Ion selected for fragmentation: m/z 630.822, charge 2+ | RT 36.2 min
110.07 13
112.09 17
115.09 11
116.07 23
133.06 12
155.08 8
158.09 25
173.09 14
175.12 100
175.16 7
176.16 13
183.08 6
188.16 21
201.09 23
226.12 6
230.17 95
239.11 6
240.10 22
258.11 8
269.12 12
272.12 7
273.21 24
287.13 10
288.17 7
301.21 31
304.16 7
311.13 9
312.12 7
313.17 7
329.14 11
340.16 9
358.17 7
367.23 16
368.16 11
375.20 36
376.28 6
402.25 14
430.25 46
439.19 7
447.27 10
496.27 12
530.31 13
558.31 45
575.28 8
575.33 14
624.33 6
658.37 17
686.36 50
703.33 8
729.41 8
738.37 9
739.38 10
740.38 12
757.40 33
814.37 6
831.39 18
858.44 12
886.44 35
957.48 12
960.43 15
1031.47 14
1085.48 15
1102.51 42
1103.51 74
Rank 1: [TMT6plex]-AQ[Deamidated]QQAEAER
Conf.: high
Formula: C48[13C]4H86N15[15N]O20 | Theoretical neutral mass: 1259.6309 Da | Backbone bonds with an ion: 8 of 8 | Protein: Plectin (PLEC, Q15149) | Residues: 1751-1759 | Neutral mass: 1259.629 Da
Annotation:
175.12 y1
304.16 y2
375.20 y3
575.28 y5
703.33 y6
831.39 y7
960.43 y8
301.21 b1
430.25 b2
558.31 b3
686.36 b4
757.40 b5
886.44 b6
957.48 b7
158.09 y1-NH3
287.13 y2-NH3
358.17 y3-NH3
814.37 y7-NH3
740.38 b5-NH3
273.21 a1
402.25 a2
530.31 a3
658.37 a4
729.41 a5
858.44 a6
173.09 AE-CO internal
183.08 AE-H2O internal
201.09 AE internal
258.11 Q[Deamidated]Q internal
272.12 AEA internal
311.13 QAE-H2O internal
329.14 QAE internal
112.09 immonium R-NH3
230.17 whole tag

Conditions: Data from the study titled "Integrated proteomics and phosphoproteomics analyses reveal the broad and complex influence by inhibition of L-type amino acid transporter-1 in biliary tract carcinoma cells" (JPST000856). Organism(s): Homo sapiens. Sample conditions: strain: KKU-213; material: biliary tract cancer cells; extract: whole proteome. Digestion: trypsin. Recorded on Q Exactive.